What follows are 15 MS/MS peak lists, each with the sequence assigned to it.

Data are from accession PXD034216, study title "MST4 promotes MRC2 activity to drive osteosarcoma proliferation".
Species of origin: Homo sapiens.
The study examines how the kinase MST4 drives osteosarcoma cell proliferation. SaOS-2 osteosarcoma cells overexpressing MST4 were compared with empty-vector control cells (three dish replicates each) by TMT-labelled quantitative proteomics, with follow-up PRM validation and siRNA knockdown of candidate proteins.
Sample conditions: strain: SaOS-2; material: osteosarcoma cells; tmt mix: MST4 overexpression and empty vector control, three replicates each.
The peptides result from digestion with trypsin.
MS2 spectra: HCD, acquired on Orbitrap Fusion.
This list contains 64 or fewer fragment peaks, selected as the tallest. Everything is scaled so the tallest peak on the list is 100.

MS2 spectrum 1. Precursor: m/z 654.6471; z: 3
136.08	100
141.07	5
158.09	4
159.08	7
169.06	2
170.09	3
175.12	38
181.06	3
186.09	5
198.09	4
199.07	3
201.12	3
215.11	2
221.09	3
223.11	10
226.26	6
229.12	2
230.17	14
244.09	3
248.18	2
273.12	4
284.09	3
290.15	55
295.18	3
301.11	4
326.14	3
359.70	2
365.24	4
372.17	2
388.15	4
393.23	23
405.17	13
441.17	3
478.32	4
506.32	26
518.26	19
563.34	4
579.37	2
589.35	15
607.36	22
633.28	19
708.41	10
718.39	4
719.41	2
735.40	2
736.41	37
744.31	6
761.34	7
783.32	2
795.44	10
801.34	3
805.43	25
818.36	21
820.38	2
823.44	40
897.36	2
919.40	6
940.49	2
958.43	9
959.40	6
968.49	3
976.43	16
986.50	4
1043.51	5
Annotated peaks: 175.12 y1; 290.15 y2; 405.17 y3; 518.26 y4; 633.28 y5; 761.34 y6; 818.36 y7; 919.40 y8; 976.43 y9; 393.23 b1; 506.32 b2; 607.36 b3; 736.41 b4; 823.44 b5; 986.50 b6; 1043.51 b7; 158.09 y1-NH3; 273.12 y2-NH3; 388.15 y3-NH3; 744.31 y6-NH3; 372.17 y6-H2O²⁺; 801.34 y7-NH3; 958.43 y9-H2O; 959.40 y9-NH3; 589.35 b3-H2O; 718.39 b4-H2O; 805.43 b5-H2O; 968.49 b6-H2O; 365.24 a1; 478.32 a2; 579.37 a3; 708.41 a4; 795.44 a5; 141.07 int(GT-H2O); 159.08 int(GT); 186.09 int(GQ); 201.12 int(DI-CO); 221.09 int(YG); 229.12 int(DI); 301.11 int(GQD); 136.08 imm Y; 230.17 cleaved tag
Candidate: (+229.16)-YLTESYGTGQDIDDR
Probability: 0.99
Next best: none
Error: -1.1 ppm
Matched intensity: 90%
Measured neutral mass: 1960.919 Da

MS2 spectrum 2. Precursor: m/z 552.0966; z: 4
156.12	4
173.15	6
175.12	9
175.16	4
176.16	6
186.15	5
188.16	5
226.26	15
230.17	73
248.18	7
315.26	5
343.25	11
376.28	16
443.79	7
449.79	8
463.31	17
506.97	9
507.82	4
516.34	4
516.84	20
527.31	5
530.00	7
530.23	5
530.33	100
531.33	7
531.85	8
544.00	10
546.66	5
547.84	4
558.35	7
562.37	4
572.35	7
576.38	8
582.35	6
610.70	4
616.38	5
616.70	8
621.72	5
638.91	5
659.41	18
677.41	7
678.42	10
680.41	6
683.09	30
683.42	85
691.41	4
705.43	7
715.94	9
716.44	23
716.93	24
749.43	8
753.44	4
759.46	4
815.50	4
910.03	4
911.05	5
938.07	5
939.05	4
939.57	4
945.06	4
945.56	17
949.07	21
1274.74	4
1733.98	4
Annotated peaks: 376.28 y1; 463.31 y2; 576.38 y3; 705.43 y4; 531.85 y5²⁺; 753.44 y9²⁺; 621.72 y10³⁺; 343.25 b1; 443.79 b4²⁺; 507.82 b5²⁺; 572.35 b6²⁺; 815.50 b8²⁺; 544.00 b8³⁺; 610.70 b10³⁺; 315.26 a1; 547.84 parent-NH3⁴⁺; 230.17 cleaved tag
Candidate: (+229.16)-IK(+229.16)GEQEK(+229.16)ELSK(+229.16)
Probability: 0.99
Next best: none
Error: +1.0 ppm
Matched intensity: 25%
Measured neutral mass: 2204.357 Da

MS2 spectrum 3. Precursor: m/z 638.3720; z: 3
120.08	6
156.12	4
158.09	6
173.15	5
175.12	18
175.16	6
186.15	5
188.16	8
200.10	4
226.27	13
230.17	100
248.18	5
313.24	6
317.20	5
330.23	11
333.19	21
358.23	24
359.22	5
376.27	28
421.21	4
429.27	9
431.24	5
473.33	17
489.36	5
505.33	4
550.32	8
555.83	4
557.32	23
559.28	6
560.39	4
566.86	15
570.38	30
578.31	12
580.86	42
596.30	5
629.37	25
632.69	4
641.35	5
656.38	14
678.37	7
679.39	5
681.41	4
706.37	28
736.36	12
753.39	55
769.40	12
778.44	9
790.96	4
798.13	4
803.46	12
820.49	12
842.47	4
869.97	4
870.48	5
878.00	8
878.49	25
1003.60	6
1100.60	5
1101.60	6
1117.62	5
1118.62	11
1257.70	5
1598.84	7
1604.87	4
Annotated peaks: 175.12 y1; 333.19 y3; 559.28 y5; 753.39 y7; 555.83 y8²⁺; 1257.70 y9; 778.44 y12²⁺; 358.23 b1; 429.27 b2; 557.32 b3; 803.46 b5; 580.86 b6²⁺; 790.96 b10²⁺; 158.09 y1-NH3; 736.36 y7-NH3; 330.23 a1; 632.69 parent-NH3³⁺; 421.21 int(PPPE); 120.08 imm F; 230.17 cleaved tag
Candidate: (+229.16)-QAQVFK(+229.16)PPPEGTR
Probability: 0.99
Next best: none
Error: +0.3 ppm
Matched intensity: 48%
Measured neutral mass: 1912.094 Da

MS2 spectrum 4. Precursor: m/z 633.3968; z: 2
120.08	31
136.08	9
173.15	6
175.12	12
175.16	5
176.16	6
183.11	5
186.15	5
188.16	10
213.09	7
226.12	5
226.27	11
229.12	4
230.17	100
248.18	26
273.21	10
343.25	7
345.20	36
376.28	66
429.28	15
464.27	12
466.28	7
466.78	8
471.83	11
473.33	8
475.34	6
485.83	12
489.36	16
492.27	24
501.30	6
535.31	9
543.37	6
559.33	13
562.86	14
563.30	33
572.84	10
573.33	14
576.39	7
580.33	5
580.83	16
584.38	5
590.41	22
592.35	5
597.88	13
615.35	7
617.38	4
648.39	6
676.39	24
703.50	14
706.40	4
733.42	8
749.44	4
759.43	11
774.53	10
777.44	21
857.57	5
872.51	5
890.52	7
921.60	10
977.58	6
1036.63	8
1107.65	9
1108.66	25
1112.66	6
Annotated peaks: 376.28 y1; 489.36 y2; 590.41 y3; 703.50 y4; 774.53 y5; 921.60 y6; 345.20 b1; 492.27 b2; 563.30 b3; 676.39 b4; 777.44 b5; 890.52 b6; 759.43 b5-H2O; 872.51 b6-H2O; 464.27 a2; 535.31 a3; 648.39 a4; 749.44 a5; 120.08 imm F; 230.17 cleaved tag
Candidate: (+229.16)-DFALTIK(+229.16)
Probability: 0.99
Next best: none
Error: -0.5 ppm
Matched intensity: 54%
Measured neutral mass: 1264.779 Da

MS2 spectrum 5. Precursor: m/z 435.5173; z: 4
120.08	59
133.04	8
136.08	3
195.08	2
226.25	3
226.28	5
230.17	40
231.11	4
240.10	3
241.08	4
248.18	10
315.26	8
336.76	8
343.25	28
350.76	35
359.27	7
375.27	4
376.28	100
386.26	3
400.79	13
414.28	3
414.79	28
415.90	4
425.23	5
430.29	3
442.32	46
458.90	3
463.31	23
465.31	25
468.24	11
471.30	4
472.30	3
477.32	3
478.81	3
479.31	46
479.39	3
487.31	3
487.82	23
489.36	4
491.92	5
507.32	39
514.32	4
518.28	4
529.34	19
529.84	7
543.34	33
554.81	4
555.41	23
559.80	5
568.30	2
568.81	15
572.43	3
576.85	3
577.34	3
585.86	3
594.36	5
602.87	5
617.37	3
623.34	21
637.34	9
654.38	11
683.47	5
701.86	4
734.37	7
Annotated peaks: 376.28 y1; 507.32 y2; 654.38 y3; 343.25 b1; 350.76 b2²⁺; 414.79 b3²⁺; 479.31 b4²⁺; 543.34 b5²⁺; 315.26 a1; 120.08 imm F; 230.17 cleaved tag
Candidate: (+229.16)-IK(+229.16)QEQFMK(+229.16)
Probability: 0.99
Next best: none
Error: -1.1 ppm
Matched intensity: 51%
Measured neutral mass: 1738.040 Da

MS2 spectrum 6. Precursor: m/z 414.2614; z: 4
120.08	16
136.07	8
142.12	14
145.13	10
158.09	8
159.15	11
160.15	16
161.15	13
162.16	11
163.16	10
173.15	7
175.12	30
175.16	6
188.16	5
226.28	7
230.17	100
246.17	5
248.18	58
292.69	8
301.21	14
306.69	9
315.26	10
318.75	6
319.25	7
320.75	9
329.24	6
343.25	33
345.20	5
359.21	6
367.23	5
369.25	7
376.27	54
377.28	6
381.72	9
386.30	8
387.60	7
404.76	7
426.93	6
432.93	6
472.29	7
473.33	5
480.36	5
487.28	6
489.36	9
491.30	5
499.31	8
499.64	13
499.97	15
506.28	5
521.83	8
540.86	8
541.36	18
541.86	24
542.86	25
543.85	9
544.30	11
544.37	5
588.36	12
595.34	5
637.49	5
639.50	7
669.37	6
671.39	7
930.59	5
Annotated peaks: 376.27 y1; 491.30 y2; 588.36 y3; 521.83 y5²⁺; 306.69 b3²⁺; 426.93 b7³⁺; 595.34 b3-NH3; 230.17 cleaved tag
Candidate: (+229.16)-RPEPK(+229.16)PDK(+229.16)
Probability: 0.90
Next best: none
Error: -1.0 ppm
Matched intensity: 25%
Measured neutral mass: 1653.016 Da

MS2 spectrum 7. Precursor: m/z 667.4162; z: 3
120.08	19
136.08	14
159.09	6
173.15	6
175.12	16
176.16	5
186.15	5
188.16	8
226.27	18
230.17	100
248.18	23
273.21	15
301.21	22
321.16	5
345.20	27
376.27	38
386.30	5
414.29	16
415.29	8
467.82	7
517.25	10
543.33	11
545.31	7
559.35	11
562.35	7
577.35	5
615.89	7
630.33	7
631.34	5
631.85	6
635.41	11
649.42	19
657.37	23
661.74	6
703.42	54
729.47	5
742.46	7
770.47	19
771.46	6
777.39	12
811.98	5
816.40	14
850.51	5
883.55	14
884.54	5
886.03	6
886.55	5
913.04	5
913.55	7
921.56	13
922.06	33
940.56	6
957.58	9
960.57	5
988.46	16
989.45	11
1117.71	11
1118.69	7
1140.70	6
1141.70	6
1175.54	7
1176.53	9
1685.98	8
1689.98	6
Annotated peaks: 376.27 y1; 703.42 y4; 1117.71 y6; 559.35 y6²⁺; 615.89 y7²⁺; 729.47 y9²⁺; 850.51 y11²⁺; 301.21 b1; 414.29 b2; 543.33 b3; 657.37 b4; 770.47 b5; 883.55 b6; 940.56 b7; 649.42 b8²⁺; 273.21 a1; 386.30 a2; 661.74 parent-NH3³⁺; 230.17 cleaved tag
Candidate: (+229.16)-AIENLIGK(+229.16)PTEK(+229.16)
Probability: 0.99
Next best: none
Error: -0.9 ppm
Matched intensity: 47%
Measured neutral mass: 1999.227 Da

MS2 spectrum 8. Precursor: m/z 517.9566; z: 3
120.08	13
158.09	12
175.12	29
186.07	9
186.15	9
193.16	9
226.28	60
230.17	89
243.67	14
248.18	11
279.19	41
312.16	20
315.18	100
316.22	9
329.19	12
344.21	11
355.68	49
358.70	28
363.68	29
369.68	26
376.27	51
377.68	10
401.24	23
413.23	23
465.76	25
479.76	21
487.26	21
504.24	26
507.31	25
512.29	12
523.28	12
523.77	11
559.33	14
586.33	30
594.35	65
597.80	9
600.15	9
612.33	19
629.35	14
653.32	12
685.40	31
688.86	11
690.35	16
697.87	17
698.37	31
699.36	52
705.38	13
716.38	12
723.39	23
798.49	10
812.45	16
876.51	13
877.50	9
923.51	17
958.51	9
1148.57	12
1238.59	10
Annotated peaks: 376.27 y1; 507.31 y2; 594.35 y3; 723.39 y4; 923.51 y6; 629.35 b3; 315.18 b3²⁺; 716.38 b4; 358.70 b4²⁺; 958.51 b6; 479.76 b6²⁺; 523.28 b7²⁺; 705.38 y4-H2O; 1148.57 y8-H2O; 612.33 b3-NH3; 698.37 b4-H2O; 699.36 b4-NH3; 812.45 b5-NH3; 512.29 parent-NH3³⁺; 230.17 cleaved tag
Candidate: (+229.16)-RQDSLESMK(+229.16)
Probability: 0.99
Next best: none
Error: -0.8 ppm
Matched intensity: 47%
Measured neutral mass: 1550.848 Da

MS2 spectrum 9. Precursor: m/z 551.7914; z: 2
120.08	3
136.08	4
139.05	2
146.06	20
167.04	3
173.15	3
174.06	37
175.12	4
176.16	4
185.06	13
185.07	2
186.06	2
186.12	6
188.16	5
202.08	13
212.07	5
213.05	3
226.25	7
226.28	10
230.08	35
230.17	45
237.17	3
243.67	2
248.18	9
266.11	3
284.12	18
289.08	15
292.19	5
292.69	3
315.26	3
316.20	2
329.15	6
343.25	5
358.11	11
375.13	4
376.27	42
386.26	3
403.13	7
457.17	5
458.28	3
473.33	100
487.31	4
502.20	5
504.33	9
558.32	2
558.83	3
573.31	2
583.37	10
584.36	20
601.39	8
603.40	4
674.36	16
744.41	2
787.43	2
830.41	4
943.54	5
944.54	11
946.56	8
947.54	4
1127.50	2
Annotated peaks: 376.27 y1; 473.33 y2; 601.39 y3; 174.06 b1; 289.08 b2; 403.13 b3; 502.20 b4; 583.37 y3-H2O; 584.36 y3-NH3; 146.06 a1; 375.13 a3; 202.08 int(DN-CO); 230.08 int(DN); 329.15 int(DNV); 230.17 cleaved tag
Candidate: (+42.01)-MDNVQPK(+229.16)
Probability: 0.99
Next best: none
Error: -0.8 ppm
Matched intensity: 61%
Measured neutral mass: 1101.568 Da

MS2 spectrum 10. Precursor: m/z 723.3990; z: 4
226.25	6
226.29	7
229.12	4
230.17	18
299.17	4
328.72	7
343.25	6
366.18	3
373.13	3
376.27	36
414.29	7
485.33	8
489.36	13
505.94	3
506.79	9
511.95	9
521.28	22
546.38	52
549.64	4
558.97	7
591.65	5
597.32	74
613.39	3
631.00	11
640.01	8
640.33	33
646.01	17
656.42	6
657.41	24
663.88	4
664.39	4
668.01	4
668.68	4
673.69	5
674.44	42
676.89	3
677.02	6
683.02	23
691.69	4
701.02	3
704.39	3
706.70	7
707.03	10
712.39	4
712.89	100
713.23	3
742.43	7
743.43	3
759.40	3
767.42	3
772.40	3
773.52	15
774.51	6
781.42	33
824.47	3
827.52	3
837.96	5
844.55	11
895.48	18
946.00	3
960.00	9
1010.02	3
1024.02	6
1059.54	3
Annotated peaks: 376.27 y1; 489.36 y2; 546.38 y3; 674.44 y4; 844.55 y6; 343.25 b1; 414.29 b2; 485.33 b3; 613.39 b4; 742.43 b5; 506.79 b7²⁺; 712.89 b11²⁺; 781.42 b12²⁺; 521.28 b12³⁺; 837.96 b13²⁺; 558.97 b13³⁺; 895.48 b14²⁺; 597.32 b14³⁺; 960.00 b15²⁺; 640.33 b15³⁺; 1024.02 b16²⁺; 683.02 b16³⁺; 1059.54 b17²⁺; 706.70 b17³⁺; 657.41 y4-NH3; 827.52 y6-NH3; 772.40 b12-H2O²⁺; 229.12 int(LD); 299.17 int(QAV); 366.18 int(DHL); 373.13 int(DEQ); 230.17 cleaved tag; 707.03 b17³⁺ isotope
Candidate: (+229.16)-LAAQENRPVTDHLDEQAVQGLK(+229.16)
Probability: 0.99
Next best: none
Error: -1.6 ppm
Matched intensity: 78%
Measured neutral mass: 2889.567 Da

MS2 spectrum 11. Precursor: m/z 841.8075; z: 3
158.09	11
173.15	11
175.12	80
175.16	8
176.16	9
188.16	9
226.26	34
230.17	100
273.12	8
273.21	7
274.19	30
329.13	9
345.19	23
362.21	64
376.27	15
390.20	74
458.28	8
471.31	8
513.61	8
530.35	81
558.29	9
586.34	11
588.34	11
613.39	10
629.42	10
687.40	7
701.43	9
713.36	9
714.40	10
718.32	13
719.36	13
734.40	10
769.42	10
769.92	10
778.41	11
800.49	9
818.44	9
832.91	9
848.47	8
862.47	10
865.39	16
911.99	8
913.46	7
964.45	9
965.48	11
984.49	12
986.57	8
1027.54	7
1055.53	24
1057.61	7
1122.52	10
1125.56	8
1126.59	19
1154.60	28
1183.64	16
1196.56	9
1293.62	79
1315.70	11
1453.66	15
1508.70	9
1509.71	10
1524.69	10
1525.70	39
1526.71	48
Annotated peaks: 175.12 y1; 588.34 y6; 701.43 y7; 986.57 y9; 1057.61 y10; 1315.70 y12; 345.19 b1; 458.28 b2; 586.34 b3; 714.40 b4; 769.42 b9²⁺; 862.47 b10²⁺; 911.99 b11²⁺; 158.09 y1-NH3; 230.17 cleaved tag
Candidate: (+229.16)-DIQQHK(+229.16)EEAWVIGSVVAR
Probability: 0.99
Next best: none
Error: -0.2 ppm
Matched intensity: 26%
Measured neutral mass: 2522.401 Da

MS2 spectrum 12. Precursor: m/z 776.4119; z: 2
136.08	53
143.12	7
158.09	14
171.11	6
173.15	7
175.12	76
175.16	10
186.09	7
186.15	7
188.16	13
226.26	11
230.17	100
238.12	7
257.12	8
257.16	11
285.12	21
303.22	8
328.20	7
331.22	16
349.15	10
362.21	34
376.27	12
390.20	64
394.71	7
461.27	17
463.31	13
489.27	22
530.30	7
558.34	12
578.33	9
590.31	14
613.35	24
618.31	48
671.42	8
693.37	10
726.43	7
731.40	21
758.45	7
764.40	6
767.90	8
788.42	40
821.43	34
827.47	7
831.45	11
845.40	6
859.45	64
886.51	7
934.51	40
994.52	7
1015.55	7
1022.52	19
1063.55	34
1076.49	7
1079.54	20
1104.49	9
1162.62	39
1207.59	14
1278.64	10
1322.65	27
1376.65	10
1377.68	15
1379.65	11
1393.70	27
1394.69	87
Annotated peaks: 175.12 y1; 530.30 y5; 693.37 y6; 764.40 y7; 821.43 y8; 934.51 y9; 1063.55 y10; 1162.62 y11; 390.20 b1; 489.27 b2; 618.31 b3; 731.40 b4; 788.42 b5; 859.45 b6; 1022.52 b7; 1079.54 b8; 1207.59 b9; 1278.64 b10; 158.09 y1-NH3; 257.16 y2-NH3; 328.20 y3-NH3; 362.21 a1; 461.27 a2; 590.31 a3; 994.52 a7; 767.90 parent-NH3²⁺; 143.12 int(LG-CO); 171.11 int(LG); 186.09 int(GQ); 257.12 int(GQA); 349.15 int(YGQ); 136.08 imm Y; 230.17 cleaved tag
Candidate: (+229.16)-C(+57.02)VELGAYGQAVR
Probability: 0.99
Next best: none
Error: +0.9 ppm
Matched intensity: 67%
Measured neutral mass: 1550.809 Da

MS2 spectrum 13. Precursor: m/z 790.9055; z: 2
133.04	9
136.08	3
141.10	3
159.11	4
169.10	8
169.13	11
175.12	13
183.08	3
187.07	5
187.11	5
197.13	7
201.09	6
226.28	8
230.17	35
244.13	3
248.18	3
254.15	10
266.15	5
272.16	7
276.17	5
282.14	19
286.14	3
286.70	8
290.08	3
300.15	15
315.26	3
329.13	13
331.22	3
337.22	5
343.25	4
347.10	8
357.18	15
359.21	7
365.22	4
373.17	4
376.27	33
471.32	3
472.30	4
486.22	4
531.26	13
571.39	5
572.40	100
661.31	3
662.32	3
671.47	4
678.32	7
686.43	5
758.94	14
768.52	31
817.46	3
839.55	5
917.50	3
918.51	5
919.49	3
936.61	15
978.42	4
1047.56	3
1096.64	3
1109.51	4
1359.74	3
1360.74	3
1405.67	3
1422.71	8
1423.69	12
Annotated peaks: 175.12 y1; 276.17 y2; 1109.51 y9; 359.21 b1; 472.30 b2; 686.43 b4; 817.46 b5; 918.51 b6; 1047.56 b7; 331.22 a1; 230.17 cleaved tag
Candidate: (+229.16)-ELTLMTEEETR
Probability: 0.90
Next best: none
Error: -0.1 ppm
Matched intensity: 15%
Measured neutral mass: 1579.796 Da

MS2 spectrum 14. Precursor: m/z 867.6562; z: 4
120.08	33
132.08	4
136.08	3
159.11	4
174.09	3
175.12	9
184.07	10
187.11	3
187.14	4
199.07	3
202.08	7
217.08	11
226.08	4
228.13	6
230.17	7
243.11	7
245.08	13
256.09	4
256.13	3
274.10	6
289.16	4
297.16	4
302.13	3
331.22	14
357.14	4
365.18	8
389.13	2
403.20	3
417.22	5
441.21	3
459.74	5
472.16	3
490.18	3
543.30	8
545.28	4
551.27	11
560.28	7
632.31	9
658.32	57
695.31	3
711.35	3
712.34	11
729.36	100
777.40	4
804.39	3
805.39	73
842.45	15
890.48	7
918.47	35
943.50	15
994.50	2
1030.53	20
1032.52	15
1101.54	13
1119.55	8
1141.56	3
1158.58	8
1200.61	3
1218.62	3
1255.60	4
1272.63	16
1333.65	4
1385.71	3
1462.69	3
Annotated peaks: 175.12 y1; 289.16 y2; 417.22 y3; 632.31 y5; 729.36 y6; 365.18 y6²⁺; 842.45 y7; 943.50 y8; 1030.53 y9; 1158.58 y10; 1272.63 y11; 1385.71 y12; 331.22 b1; 543.30 b3; 658.32 b4; 805.39 b5; 918.47 b6; 1032.52 b7; 1119.55 b8; 1218.62 b9; 1333.65 b10; 1462.69 b11; 711.35 y6-H2O; 712.34 y6-NH3; 1141.56 y10-NH3; 1255.60 y11-NH3; 1101.54 b8-H2O; 1200.61 b9-H2O; 777.40 a5; 890.48 a6; 159.11 int(SV-CO); 174.09 int(NS-CO); 184.07 int(NS-H2O); 187.11 int(SV); 199.07 int(DT-H2O); 202.08 int(NS); 217.08 int(DT); 228.13 int(LN); 243.11 int(NQ); 245.08 int(DE); 256.09 int(DTG-H2O); 274.10 int(DTG); 302.13 int(SVD); 389.13 int(DTGD); 441.21 int(PSQQ); 120.08 imm F; 230.17 cleaved tag
Candidate: (+229.16)-TPDDFLNSVDEMDTGDTINQSTLPSQQNR
Probability: 0.99
Next best: none
Error: -1.2 ppm
Matched intensity: 90%
Measured neutral mass: 3466.596 Da

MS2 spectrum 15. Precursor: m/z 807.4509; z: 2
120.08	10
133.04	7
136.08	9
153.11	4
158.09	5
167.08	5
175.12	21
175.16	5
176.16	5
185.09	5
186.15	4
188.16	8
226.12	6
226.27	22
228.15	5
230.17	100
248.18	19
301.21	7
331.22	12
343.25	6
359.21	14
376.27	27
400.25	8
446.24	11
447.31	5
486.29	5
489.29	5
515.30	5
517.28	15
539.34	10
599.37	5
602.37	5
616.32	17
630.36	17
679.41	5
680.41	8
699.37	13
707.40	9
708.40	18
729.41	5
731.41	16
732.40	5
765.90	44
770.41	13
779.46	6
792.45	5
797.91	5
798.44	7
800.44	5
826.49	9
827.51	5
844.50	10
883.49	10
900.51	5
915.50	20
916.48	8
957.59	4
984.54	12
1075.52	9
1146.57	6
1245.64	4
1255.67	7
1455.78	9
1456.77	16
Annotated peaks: 376.27 y1; 539.34 y2; 699.37 y3; 770.41 y4; 883.49 y5; 984.54 y6; 359.21 b1; 446.24 b2; 517.28 b3; 630.36 b4; 731.41 b5; 844.50 b6; 826.49 b6-H2O; 331.22 a1; 489.29 a3; 602.37 a4; 798.44 parent-H2O²⁺; 133.04 imm C(cam); 136.08 imm Y; 230.17 cleaved tag
Candidate: (+229.16)-ESALTLAC(+57.02)YK(+229.16)
Probability: 0.99
Next best: none
Error: -1.7 ppm
Matched intensity: 45%
Measured neutral mass: 1612.887 Da